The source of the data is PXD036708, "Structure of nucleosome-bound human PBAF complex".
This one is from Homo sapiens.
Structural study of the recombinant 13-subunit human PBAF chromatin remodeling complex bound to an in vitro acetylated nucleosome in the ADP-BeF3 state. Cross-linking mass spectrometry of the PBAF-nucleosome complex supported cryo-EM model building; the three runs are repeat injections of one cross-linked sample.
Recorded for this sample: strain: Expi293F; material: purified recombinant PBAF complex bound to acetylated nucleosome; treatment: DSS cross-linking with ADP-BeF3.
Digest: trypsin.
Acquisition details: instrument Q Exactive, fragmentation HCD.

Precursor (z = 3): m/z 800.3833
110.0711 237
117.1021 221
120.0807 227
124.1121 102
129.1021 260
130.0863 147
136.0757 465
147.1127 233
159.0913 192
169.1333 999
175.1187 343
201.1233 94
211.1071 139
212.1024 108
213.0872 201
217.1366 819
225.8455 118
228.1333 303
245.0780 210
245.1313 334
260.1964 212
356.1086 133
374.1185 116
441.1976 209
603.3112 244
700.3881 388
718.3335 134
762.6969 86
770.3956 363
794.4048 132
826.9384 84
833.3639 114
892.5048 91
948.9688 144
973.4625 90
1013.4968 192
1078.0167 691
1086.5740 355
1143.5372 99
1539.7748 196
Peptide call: LMEEDELPS(-h2o)WIIKDDAEVER
Estimated confidence: 80%
Also possible: -
Peak assignments:
imm W: 159.09
y1: 175.12
a2: 217.14
int(ED): 245.08
b2: 245.13
int(EED-H2O): 356.11
int(EED): 374.12
y5: 603.31
y6: 718.33
y19+++: 762.70
y13++: 770.40
y14++: 826.94
y7: 833.36
y16++: 948.97
y17++: 1013.50
y18++: 1078.02
y19++: 1143.54
y13: 1539.77